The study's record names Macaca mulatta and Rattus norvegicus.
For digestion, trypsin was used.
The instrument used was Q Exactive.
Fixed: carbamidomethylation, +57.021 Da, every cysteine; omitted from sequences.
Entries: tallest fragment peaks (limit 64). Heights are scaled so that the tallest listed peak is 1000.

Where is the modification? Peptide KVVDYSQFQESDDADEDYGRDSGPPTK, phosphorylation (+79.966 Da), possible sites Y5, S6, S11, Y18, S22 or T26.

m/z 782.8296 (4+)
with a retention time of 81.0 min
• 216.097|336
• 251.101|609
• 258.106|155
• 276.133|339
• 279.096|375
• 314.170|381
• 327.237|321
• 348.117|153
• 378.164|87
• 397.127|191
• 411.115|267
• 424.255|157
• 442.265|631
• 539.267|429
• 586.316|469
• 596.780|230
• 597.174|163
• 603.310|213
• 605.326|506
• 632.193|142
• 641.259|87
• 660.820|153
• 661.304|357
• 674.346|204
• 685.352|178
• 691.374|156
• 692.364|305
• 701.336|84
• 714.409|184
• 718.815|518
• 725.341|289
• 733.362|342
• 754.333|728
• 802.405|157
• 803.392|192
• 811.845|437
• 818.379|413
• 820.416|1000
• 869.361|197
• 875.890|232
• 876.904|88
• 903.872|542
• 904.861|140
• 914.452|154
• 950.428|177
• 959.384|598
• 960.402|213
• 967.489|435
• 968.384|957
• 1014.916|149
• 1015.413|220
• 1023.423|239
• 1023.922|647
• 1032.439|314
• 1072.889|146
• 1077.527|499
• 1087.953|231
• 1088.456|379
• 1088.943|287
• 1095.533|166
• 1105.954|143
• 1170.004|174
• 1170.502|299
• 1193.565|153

Site = S11; peptide = KVVDYSQFQES(ph)DDADEDYGRDSGPPTK. Take b_6 at 692.364, b_7 at 820.416 and b_8 at 967.489: this evidence fits S11 and not S6. It is S11, and not Y5, that fits b_5 at 605.326, b_7 at 820.416 and b_8 at 967.489. The ion evidence from y_13^2 at 718.815, y_14^2 at 754.333 and y_15^2 at 811.845 matches a modified S11 and not a modification on Y18.

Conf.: 0.99
Ions assigned: 820.42 (b_7) | 968.38 (y_18-H3PO4^2) | 754.33 (y_14^2) | 442.27 (b_4) | 251.10 (int YS) | 903.87 (y_17-H3PO4^2) | 718.82 (y_13^2) | 605.33 (b_5) | 1077.53 (y_10) | 586.32 (y_6) | 811.85 (y_15^2) | 967.49 (b_8) | 539.27 (y_10^2) | 314.17 (int VVD) | 279.10 (int DY) | 661.30 (y_12^2) | 276.13 (int QF) | 216.10 (int SQ) | 327.24 (b_3) | 692.36 (b_6) | 596.78 (y_11^2) | 674.35 (b_6-H2O) | 869.36 (y_16^2) | 803.39 (b_7-NH3) | 1095.53 (b_9) | 424.26 (b_4-H2O) | 802.41 (b_7-H2O) | 258.11 (int QE) | 1072.89 (y_19-NH3^2) | 1105.95 (y_20-H3PO4^2) | 378.16 (int VDY) | 701.34 (y_7)